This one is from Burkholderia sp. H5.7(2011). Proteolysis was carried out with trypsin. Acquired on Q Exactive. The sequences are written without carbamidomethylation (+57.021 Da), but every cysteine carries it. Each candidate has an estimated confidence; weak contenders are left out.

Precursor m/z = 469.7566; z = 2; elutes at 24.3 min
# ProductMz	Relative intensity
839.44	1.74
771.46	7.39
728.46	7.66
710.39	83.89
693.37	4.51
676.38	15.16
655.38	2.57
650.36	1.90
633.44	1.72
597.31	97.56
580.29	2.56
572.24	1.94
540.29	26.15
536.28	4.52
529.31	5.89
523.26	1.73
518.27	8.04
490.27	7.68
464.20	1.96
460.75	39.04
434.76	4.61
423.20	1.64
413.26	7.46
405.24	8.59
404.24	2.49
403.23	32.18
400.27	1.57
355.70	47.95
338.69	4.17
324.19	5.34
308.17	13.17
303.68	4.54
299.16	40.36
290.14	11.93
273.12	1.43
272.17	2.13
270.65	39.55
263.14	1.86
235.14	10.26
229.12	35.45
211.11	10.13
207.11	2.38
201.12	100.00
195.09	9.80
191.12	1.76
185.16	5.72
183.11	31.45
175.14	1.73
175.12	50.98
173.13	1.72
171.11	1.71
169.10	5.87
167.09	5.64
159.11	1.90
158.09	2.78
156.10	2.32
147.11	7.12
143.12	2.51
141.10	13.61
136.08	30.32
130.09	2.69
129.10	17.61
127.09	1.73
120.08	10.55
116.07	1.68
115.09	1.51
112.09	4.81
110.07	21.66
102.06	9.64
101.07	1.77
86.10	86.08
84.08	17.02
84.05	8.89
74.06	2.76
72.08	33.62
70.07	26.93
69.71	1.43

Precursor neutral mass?
The calculation (m/z − 1.00728) × 2 returns 937.499 Da.

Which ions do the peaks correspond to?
[(72.08, "imm. V"), (84.05, "imm. E-H2O"), (86.10, "imm. L/I"), (102.06, "a1"), (110.07, "imm. H"), (112.09, "imm. R-NH3"), (143.12, "LG-CO internal"), (158.09, "y1-NH3"), (167.09, "GH-CO internal"), (171.11, "LG internal"), (175.12, "y1"), (195.09, "GH internal"), (201.12, "a2"), (211.11, "b2-H2O"), (229.12, "b2"), (270.65, "y4++"), (273.12, "y2-NH3"), (290.14, "y2"), (299.16, "y5++"), (308.17, "LGH internal"), (324.19, "b3-H2O"), (355.70, "y6++"), (403.23, "y3"), (405.24, "y7++"), (423.20, "GHID internal"), (460.75, "parent-H2O++"), (518.27, "b5-H2O"), (523.26, "y4-NH3"), (536.28, "b5"), (540.29, "y4"), (580.29, "y5-NH3"), (597.31, "y5"), (693.37, "y6-NH3"), (710.39, "y6")]

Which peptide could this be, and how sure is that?
EVLGHIDR (prob. 0.99)